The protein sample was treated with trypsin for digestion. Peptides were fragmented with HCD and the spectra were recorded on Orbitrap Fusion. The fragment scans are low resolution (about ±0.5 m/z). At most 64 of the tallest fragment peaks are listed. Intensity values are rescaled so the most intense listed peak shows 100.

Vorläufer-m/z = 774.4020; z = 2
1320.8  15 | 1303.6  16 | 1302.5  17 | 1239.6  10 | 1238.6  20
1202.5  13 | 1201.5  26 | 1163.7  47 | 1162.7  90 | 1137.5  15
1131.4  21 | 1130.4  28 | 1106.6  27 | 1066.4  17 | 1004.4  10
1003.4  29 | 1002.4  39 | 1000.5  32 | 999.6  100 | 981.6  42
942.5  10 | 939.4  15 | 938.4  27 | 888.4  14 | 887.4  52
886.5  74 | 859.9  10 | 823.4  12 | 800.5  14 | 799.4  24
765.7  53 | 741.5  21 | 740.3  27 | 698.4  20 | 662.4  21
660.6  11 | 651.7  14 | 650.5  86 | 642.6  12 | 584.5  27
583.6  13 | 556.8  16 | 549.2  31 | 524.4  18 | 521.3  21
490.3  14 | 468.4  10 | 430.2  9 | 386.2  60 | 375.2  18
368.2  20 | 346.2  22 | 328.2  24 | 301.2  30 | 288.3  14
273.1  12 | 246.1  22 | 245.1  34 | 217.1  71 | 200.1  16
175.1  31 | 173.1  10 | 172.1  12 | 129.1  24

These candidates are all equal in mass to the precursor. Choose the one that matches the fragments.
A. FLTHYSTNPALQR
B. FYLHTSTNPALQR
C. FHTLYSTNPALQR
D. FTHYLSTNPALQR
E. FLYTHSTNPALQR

D, FTHYLSTNPALQR.

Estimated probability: 0.99
Matched peaks:
y(9)+: 999.6
y(10)+: 1162.7
y(11)++: 650.5
y(8)+: 886.5
b(3)+: 386.2
precursor-H2O++: 765.7
y(8)+ 13C: 887.4
y(10)+ 13C: 1163.7
y(9)+ 13C: 1000.5
y(1)+: 175.1
b(4)+: 549.2
y(5)+: 584.5
y(7)+: 799.4
a(4)+: 521.3
b(5)+: 662.4
b(3)-H2O+: 368.2
y(6)+: 698.4
b(6)++: 375.2
y(7)+ 13C: 800.5